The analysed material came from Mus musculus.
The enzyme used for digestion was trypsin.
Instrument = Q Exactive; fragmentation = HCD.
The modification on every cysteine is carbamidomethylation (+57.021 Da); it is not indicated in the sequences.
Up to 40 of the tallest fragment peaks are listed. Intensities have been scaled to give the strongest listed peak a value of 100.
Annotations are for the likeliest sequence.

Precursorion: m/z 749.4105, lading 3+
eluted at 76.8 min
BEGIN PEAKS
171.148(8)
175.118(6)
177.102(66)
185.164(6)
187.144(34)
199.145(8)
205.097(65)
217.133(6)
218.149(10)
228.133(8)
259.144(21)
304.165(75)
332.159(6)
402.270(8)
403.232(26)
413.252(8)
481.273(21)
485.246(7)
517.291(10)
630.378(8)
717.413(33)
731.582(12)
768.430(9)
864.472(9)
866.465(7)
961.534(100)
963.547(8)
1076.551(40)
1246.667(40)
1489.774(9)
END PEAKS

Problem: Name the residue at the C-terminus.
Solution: Lysine (K)

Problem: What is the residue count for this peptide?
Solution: The peptide is 20 residues long.

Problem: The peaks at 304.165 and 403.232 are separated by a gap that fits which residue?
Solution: The difference is 99.067, which corresponds to valine (V), residue mass 99.068.

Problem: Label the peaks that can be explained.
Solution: y9 961.534; b3 304.165; a2 177.102; b2 205.097; y12 1246.667; y10 1076.551; y7 717.413; b4 403.232; y9(2+) 481.273; y5 517.291; y2 218.149; y8 864.472; y6 630.378; int. VV-CO 171.148; int. VV 199.145; int. IN 228.133; y4 402.270; int. K(gg)GI 413.252; int. NQK(gg) 485.246; int. PFS 332.159

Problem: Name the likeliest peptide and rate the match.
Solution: GFVVINQK(gg)GIDPFSLDALAK 0.99